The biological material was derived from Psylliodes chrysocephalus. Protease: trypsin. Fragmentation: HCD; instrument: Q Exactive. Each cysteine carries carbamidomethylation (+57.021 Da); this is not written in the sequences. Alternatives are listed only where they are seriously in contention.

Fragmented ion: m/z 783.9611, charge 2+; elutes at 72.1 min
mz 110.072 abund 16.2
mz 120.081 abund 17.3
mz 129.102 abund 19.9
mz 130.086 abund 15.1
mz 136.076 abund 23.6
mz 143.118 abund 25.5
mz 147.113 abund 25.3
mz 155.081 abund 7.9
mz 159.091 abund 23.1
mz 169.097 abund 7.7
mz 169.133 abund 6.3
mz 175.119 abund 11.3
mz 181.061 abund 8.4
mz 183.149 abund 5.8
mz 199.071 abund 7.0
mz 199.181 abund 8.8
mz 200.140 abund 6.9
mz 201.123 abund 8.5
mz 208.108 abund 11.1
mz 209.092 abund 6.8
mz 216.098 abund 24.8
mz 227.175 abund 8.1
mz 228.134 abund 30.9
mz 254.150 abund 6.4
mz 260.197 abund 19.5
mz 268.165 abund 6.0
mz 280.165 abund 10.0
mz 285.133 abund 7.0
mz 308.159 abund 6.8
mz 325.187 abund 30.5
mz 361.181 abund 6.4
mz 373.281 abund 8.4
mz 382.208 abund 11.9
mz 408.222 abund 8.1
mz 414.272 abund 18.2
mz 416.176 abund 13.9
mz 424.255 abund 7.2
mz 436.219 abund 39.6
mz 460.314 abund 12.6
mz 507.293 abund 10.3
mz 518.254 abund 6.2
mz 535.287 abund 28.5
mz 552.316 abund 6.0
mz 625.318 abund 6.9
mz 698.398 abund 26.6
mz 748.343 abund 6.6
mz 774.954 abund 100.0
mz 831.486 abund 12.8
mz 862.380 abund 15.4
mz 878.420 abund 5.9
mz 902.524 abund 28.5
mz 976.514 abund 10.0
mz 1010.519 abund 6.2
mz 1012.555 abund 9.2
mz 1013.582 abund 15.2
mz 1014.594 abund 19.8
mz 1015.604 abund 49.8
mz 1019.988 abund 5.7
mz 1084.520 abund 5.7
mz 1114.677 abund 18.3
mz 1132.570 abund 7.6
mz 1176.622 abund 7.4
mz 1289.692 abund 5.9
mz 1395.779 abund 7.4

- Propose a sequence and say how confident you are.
  QPVQVLAEEISLLK 0.99

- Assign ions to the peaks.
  {"y1-H2O": 129.102, "y1-NH3": 130.086, "y1": 147.113, "int LL-CO": 199.181, "int VQ-CO": 200.140, "int IS": 201.123, "b2-H2O": 208.108, "b2-NH3": 209.092, "int LL": 227.175, "int VQ": 228.134, "y2": 260.197, "b3-NH3": 308.159, "b3": 325.187, "y3": 373.281, "int PVQV": 424.255, "b4-NH3": 436.219, "y4": 460.314, "b5-NH3": 535.287, "b5": 552.316, "prec-H2O++": 774.954, "y7": 831.486, "y8": 902.524, "b9-H2O": 976.514, "y9": 1015.604, "y10": 1114.677, "b11-H2O": 1176.622, "b12-H2O": 1289.692}

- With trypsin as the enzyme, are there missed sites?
  Count: 0.

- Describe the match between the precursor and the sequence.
  Compared with the calculated m/z (783.9587), the error amounts to +3.1 ppm.

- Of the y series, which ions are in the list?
  y1, y2, y3, y4, y7, y8, y9 and y10.